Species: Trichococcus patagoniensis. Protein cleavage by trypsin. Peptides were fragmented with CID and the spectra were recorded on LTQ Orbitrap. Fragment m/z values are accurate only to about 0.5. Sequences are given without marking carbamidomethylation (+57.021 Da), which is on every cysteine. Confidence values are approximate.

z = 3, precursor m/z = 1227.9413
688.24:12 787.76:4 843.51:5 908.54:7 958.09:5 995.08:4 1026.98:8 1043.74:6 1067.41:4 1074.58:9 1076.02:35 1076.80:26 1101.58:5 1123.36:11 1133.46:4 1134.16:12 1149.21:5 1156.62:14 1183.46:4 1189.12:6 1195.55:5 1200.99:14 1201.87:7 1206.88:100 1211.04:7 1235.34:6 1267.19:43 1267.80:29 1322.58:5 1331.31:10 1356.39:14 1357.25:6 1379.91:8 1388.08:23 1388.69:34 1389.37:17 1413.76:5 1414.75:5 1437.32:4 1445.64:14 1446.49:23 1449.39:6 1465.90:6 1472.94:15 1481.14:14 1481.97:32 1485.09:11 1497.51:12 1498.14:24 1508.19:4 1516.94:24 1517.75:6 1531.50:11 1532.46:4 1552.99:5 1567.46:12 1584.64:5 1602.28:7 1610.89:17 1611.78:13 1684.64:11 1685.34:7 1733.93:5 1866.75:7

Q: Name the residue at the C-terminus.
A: R = arginine.

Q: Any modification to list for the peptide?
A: Yes, the peptide has oxidation on M25.

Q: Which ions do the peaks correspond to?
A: [(688.24, "y6"), (1388.69, "y12"), (908.54, "y16 2+"), (958.09, "y17 2+ +V"), (1026.98, "y18 2+ +H"), (1076.02, "y19 2+ +V"), (1133.46, "y20 2+ +D"), (1267.19, "y23 2+ +PAV"), (1331.31, "y24 2+ +Q"), (1388.08, "y25 2+ +N"), (1445.64, "y26 2+ +D"), (1481.14, "y27 2+ +A"), (1516.94, "y28 2+ +A"), (1567.46, "y29 2+ +T"), (1610.89, "y30 2+ +S"), (1684.64, "y31 2+ +F"), (1123.36, "y31 3+"), (1733.93, "y32 2+ +V"), (1156.62, "y32 3+"), (1531.50, "b15"), (1866.75, "b18 +VHV"), (1498.14, "b28 2+"), (1532.46, "b15 13C")]

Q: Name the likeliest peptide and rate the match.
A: SQVFSTAADNQPAVDVHVLQGERPM(ox)ANDNKTLGR
Confidence: 99%

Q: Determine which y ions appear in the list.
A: y6, y12, y16, y17, y18, y19, y20, y23, y24, y25, y26, y27, y28, y29, y30, y31 and y32.

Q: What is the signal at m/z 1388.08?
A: m/z: 1388.08 | Ion: y25 2+ | Description: the last 25 residues (NQPAVDVHVLQGERPMANDNKTLGR), charge 2+

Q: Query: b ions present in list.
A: b15, b18 and b28.